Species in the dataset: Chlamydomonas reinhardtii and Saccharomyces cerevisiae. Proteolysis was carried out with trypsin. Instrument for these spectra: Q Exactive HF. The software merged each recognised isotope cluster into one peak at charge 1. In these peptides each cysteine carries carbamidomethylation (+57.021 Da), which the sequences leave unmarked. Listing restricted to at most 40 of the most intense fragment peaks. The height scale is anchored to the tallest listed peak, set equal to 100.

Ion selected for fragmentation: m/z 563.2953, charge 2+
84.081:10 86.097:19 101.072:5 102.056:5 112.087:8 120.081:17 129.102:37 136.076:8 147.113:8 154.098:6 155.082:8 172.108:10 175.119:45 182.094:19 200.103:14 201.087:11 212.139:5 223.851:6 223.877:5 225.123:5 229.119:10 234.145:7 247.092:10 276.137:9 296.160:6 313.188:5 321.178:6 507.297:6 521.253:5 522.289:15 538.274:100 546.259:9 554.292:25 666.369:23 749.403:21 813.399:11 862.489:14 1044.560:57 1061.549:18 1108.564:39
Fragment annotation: 84.08 imm. K-NH3, 86.10 imm. L/I, 101.07 a1, 102.06 imm. E, 112.09 imm. R-NH3, 172.11 a2, 175.12 y1, 182.09 b2-H2O, 200.10 b2, 276.14 internal M[Oxidation]K, 296.16 b3-NH3, 313.19 b3, 538.27 y4, 554.29 precursor-H2O 2+, 666.37 y5, 749.40 y6-CH4SO, 813.40 y6, 862.49 y7-CH4SO
Peptide call: QAIM[Oxidation]KPHER
Confidence: 0.99
Chemical formula: C47H80N16O14S
Calculated mass: 1124.5761 Da
Bonds covered: 5 of 8
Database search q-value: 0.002
Organism: Saccharomyces cerevisiae
Precursor neutral mass: 1124.576 Da
Termini: one end was not made by the enzyme
Residues whose order the peaks leave open: Q1-A2, P6-E8